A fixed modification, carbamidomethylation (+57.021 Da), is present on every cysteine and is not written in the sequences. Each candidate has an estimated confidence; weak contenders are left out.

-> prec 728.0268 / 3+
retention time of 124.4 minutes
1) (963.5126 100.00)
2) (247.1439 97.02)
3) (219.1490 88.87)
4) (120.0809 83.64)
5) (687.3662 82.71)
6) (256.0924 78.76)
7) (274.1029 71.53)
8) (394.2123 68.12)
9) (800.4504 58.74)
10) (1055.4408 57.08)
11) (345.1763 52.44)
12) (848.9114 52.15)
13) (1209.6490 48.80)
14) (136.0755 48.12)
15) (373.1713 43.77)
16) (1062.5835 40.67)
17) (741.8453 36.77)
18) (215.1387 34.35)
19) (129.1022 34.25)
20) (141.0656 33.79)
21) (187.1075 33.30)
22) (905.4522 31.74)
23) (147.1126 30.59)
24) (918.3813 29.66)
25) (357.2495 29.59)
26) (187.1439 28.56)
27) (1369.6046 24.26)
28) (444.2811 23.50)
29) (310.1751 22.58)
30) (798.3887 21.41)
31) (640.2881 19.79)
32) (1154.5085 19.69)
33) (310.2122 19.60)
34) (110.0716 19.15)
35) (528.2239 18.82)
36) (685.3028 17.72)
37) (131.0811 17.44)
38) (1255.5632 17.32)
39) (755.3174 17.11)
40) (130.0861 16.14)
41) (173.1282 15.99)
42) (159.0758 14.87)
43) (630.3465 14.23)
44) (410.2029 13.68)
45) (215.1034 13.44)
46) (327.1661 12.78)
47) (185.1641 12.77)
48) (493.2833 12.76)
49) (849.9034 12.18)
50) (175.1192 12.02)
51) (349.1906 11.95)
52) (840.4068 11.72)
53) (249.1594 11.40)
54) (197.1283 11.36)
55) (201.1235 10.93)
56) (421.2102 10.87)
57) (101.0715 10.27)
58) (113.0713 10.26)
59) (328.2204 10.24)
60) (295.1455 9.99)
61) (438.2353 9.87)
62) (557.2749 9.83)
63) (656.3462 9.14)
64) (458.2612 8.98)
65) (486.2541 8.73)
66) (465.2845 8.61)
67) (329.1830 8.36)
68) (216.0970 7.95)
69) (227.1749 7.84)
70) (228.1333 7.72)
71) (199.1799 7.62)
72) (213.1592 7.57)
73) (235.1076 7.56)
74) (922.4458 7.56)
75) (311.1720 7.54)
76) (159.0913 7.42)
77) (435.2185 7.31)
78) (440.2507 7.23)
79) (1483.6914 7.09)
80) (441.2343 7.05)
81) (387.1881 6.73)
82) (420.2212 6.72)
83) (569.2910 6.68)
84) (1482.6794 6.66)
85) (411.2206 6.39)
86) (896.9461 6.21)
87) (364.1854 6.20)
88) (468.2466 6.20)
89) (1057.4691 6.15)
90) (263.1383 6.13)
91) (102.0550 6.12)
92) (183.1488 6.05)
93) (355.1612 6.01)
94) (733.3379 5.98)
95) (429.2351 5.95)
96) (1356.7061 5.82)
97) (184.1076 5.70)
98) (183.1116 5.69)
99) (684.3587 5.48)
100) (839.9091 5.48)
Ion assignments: no assignments
Likeliest peptide: none found
Precursor neutral mass: 2181.059 Da

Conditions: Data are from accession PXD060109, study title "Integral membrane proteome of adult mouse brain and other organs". Species sampled: Mus musculus. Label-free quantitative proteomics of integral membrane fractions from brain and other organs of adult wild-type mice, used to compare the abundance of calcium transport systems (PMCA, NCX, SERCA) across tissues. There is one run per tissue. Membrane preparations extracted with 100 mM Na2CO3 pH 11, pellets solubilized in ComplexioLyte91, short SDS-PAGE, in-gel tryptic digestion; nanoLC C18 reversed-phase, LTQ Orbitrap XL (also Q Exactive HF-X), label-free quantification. Sample conditions: genotype: wild type; material: lung; extract: integral membrane fraction (carbonate-extracted); time: adult. Proteins were subjected to digestion with trypsin.